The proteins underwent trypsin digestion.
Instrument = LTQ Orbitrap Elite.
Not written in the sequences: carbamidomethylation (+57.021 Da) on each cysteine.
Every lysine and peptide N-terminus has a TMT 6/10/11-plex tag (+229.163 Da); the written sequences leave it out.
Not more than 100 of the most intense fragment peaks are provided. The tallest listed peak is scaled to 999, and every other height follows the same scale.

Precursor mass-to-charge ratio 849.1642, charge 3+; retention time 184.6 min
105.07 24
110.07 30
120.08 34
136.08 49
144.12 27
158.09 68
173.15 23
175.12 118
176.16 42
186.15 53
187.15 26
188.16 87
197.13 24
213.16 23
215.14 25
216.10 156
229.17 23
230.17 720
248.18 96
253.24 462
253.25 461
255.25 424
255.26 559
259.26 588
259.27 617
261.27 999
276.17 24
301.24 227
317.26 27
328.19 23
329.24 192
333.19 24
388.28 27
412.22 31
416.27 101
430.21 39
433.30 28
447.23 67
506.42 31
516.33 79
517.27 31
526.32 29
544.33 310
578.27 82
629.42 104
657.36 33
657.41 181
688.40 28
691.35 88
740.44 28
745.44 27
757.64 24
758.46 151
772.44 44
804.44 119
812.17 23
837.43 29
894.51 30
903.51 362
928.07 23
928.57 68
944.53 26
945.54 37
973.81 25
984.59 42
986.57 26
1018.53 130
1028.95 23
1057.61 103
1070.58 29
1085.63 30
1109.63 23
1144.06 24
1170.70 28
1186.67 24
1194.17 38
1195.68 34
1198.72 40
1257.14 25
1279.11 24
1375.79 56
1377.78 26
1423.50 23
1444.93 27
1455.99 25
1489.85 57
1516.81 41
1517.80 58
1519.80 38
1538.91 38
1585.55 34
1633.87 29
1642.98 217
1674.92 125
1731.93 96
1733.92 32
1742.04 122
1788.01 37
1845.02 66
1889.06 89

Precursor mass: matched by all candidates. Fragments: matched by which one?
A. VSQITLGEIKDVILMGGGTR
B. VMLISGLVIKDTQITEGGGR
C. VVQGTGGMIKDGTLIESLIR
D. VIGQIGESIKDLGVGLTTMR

VSQITLGEIKDVILMGGGTR (A).

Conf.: 99%
Assigned peaks:
158.09 → y1-NH3
175.12 → y1
216.10 → GGT internal
230.17 → intact tag
276.17 → y2
301.24 → a1
328.19 → DVI internal
329.24 → b1
333.19 → y3
388.28 → a2
416.27 → b2
430.21 → y5-NH3
447.23 → y5
516.33 → a3
526.32 → b3-H2O
544.33 → b3
578.27 → y6
629.42 → a4
657.41 → b4
688.40 → y11^2+
691.35 → y7
740.44 → b5-H2O
758.46 → b5
804.44 → y8
894.51 → y15^2+
903.51 → y9
928.07 → b13^2+
928.57 → b7
1018.53 → y10
1057.61 → b8
1170.70 → b9
1375.79 → y11
1642.98 → b11
1674.92 → y14
1742.04 → b12
1788.01 → y15
1889.06 → y16